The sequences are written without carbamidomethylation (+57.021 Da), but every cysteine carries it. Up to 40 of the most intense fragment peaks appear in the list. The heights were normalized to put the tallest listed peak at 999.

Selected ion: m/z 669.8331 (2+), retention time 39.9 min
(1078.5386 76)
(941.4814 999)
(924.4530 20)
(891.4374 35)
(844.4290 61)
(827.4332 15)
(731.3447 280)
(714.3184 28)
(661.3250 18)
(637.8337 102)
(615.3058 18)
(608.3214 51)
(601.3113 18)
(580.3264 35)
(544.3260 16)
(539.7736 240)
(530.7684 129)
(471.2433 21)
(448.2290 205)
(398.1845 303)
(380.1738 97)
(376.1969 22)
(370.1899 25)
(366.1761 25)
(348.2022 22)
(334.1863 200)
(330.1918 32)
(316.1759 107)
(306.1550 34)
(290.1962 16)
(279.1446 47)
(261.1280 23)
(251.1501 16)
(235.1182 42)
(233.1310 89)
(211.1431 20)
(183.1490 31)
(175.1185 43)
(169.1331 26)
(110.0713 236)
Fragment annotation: y1 = 175.1185, y3 = 448.2290, y6 = 731.3447, y6++ = 366.1761, y7 = 844.4290, y8 = 941.4814, y8++ = 471.2433, y9 = 1078.5386, y9++ = 539.7736, b2 = 261.1280, b3 = 398.1845, b5 = 608.3214, b8 = 891.4374, y6-NH3 = 714.3184, y8-NH3 = 924.4530, y9-H2O++ = 530.7684, b3-CH4SO = 334.1863, b3-H2O = 380.1738, b5-CH4SO = 544.3260, b8-CH4SO = 827.4332, a2 = 233.1310, a3 = 370.1899, a5 = 580.3264, precursor-CH4SO++ = 637.8337, precursor-NH3++ = 661.3250, internal PI-CO = 183.1490, internal PI = 211.1431, internal HP = 235.1182, internal IH = 251.1501, internal IHP = 348.2022, immonium H = 110.0713
Candidate: M[+15.9949]IHPIPADSWR - confident
Modifications: oxidation on M1; Error: -2.5 ppm; Bonds covered: 6 of 10; Organism: Homo sapiens; Precursor neutral mass: 1337.652 Da; Stretches of unproven order: M1-I2, P6-D8, S9-W10

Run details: Taxonomy: Homo sapiens. The proteins were cleaved with trypsin. Ions fragmented via HCD.